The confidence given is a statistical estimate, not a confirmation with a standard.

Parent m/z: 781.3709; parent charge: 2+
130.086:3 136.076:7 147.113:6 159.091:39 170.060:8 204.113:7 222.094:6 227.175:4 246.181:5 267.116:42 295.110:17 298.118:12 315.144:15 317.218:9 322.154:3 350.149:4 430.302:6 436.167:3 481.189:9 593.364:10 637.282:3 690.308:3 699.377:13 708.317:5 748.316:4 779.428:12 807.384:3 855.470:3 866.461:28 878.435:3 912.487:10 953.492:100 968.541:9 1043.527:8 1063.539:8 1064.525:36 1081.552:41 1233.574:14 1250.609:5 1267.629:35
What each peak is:
147.113: y1 +K
246.181: y2 +V
317.218: y3 +A
430.302: y4 +L
593.364: y5 +Y
779.428: y7 +GE
866.461: y8 +S
953.492: y9 +S
1081.552: y10 +Q
1267.629: y11 +W
295.110: b2 +MY
481.189: b3 +W
130.086: y1-NH3
1063.539: y10-H2O
1064.525: y10-NH3
1250.609: y11-NH3
267.116: a2
315.144: WQ internal
322.154: YW-CO internal
350.149: YW internal
136.076: imm(Y)
159.091: imm(W)
Top hit: MYWQSSGEYLAVK (prob. 99%)
Molecular formula: C72H104N16O21S; Calculated mass: 1560.7283 Da; Precursor error: -0.7 ppm; Intensity explained: 79%; Backbone bonds with an ion: 10 of 12; Residues the ladder does not order: M1-Y2, G7-E8

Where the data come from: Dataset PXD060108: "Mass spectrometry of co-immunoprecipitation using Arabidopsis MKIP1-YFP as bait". Taxonomy: Arabidopsis thaliana. Recorded for this sample: strain: Col-0; extract: anti-YFP co-immunoprecipitate. Digestion: trypsin. Run on Q Exactive. Fragment m/z values are singly charged equivalents where a charge could be assigned, and as recorded otherwise.